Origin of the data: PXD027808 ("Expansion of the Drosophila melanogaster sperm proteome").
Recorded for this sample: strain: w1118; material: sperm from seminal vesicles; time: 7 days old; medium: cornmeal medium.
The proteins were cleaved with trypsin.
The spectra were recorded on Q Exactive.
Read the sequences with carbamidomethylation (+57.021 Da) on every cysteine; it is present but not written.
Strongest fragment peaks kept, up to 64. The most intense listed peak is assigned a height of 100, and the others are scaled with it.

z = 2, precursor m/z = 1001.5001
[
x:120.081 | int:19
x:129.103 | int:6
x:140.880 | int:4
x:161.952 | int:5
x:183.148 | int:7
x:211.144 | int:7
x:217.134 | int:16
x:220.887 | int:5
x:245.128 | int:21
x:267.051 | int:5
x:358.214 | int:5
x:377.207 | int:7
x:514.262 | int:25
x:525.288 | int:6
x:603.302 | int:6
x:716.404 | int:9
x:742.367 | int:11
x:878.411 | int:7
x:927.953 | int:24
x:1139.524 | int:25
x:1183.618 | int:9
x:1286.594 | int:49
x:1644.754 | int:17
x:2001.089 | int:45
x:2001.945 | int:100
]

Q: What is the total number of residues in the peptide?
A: Its length is 17 residues.

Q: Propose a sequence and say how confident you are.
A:
- FPLSGTIFSFYIDHETK (99%)

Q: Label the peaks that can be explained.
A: 120.081 is imm. F; 129.103 is y(1)-H2O; 183.148 is internal-PL-CO; 211.144 is internal-PL; 217.134 is a(2); 245.128 is b(2); 358.214 is b(3); 377.207 is y(3); 514.262 is y(4); 603.302 is b(6); 716.404 is b(7); 742.367 is y(6); 927.953 is y(16)++; 1139.524 is y(9); 1286.594 is y(10)